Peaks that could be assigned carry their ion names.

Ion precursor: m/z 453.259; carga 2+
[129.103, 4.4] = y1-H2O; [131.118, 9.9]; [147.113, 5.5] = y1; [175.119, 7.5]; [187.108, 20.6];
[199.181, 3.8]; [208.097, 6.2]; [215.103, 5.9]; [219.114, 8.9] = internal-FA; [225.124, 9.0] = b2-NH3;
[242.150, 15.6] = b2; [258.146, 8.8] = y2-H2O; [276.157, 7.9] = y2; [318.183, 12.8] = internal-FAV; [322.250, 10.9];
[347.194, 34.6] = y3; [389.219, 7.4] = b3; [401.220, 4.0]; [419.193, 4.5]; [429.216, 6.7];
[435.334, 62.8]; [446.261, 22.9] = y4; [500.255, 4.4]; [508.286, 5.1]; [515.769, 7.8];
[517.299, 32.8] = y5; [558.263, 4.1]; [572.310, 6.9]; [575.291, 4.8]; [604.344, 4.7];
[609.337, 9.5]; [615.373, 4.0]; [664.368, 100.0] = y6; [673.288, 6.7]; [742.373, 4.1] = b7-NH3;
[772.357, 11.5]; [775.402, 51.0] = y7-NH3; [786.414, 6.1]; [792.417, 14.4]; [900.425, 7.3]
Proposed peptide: LQFAVAEK
Assignment confidence: 99%
Modified residues: none
Chemical formula: C42H68N10O12
Share of listed intensity explained: 58%
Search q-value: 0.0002
Species: Toxoplasma gondii
Order not fixed by the main ion series: L1-Q2

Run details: Organisms in this study: Homo sapiens and Toxoplasma gondii RH. The proteins had been digested by trypsin. Tandem mass spectra were obtained on Q Exactive HF.